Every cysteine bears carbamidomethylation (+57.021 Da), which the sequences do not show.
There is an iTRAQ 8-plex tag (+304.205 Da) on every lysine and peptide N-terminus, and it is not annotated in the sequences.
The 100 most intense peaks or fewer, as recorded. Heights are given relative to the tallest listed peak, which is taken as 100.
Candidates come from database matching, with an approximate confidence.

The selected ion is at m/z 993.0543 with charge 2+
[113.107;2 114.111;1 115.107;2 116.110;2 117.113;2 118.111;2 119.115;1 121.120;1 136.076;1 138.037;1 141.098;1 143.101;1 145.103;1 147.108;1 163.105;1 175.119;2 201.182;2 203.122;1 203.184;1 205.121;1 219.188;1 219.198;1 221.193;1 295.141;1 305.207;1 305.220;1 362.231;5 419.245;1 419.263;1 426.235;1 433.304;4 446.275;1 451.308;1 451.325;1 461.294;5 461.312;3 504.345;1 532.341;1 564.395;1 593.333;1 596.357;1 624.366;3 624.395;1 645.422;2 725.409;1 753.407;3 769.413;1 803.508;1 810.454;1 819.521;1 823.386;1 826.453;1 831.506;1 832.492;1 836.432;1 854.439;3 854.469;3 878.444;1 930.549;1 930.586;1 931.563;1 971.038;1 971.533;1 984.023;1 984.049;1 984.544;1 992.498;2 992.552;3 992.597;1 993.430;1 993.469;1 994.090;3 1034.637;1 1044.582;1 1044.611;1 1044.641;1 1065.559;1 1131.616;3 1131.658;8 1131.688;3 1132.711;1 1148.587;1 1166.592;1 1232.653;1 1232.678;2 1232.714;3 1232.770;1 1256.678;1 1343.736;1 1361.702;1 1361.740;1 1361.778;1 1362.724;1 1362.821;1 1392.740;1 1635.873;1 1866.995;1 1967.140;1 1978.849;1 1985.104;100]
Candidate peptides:
1) GVYETPGGTILFTAVR	0.90
Modified residues: only the fixed ones
Formula: C84[13C]7H145N22[15N]O26
Theoretical neutral mass: 1984.0936 Da
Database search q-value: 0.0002
Measured neutral mass: 1984.094 Da
Stretches of unproven order: P6-G8, T13-V15
Explained peaks: reporter at 113.107; reporter at 114.111; reporter at 115.107; reporter at 116.110; reporter at 117.113; reporter at 118.111; reporter at 119.115; reporter at 121.120; imm. Y at 136.076; y1 at 175.119; b1 at 362.231; internal PGGTI at 426.235; a2 at 433.304; y4 at 446.275; b2 at 461.294; y5 at 593.333; b3 at 624.366; a4 at 725.409; b4 at 753.407; y7 at 819.521; b5-H2O at 836.432; b5 at 854.469; precursor-H2O^2 at 984.049; precursor-NH3^2 at 984.544; b8 at 1065.559; y11 at 1131.658; b9-H2O at 1148.587; b9 at 1166.592; y12 at 1232.714; y13-H2O at 1343.736; y13 at 1361.740; b11 at 1392.740; precursor at 1985.104

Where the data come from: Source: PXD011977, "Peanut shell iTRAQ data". Organism: Arachis hypogaea. Recorded for this sample: run type: fraction series; material: shell; extract: high-pH reversed-phase peptide fraction; itraq channels: mixed treatment conditions. Cleaved with trypsin. Spectrometer: TripleTOF 5600.